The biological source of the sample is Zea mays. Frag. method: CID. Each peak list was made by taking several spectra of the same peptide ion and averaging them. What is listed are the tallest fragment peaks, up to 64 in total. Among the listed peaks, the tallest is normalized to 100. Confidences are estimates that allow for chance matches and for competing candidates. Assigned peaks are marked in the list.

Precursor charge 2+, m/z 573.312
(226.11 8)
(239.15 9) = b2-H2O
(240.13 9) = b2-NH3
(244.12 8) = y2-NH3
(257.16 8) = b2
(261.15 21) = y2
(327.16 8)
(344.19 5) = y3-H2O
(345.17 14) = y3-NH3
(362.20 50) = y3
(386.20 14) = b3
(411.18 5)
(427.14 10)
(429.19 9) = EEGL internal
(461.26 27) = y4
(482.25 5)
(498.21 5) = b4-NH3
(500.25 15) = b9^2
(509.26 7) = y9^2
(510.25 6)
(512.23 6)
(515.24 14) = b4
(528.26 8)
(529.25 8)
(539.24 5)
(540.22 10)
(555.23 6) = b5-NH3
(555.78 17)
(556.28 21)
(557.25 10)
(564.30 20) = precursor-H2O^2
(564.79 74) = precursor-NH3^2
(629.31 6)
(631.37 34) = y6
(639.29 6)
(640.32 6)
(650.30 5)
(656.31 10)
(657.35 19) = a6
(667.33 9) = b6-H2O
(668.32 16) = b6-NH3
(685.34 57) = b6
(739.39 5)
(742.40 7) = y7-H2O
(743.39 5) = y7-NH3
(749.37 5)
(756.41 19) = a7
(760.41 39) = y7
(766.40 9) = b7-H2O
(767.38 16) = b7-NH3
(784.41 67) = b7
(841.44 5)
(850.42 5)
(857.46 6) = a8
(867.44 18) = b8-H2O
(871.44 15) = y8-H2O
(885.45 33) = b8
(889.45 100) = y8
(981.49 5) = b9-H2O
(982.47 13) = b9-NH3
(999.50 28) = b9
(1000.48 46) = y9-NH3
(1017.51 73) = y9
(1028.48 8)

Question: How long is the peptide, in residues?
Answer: 10 residues in total.

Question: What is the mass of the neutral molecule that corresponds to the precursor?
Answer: In daltons, 1144.609, from (m/z − 1.00728) × 2.

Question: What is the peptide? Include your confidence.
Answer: {"KQEEGLVTNK": 0.99}

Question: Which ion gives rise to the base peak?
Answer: m/z 889.45 = y8; the last 8 residues (EEGLVTNK), charge 1+.

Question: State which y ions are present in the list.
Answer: y2, y3, y4, y6, y7, y8 and y9.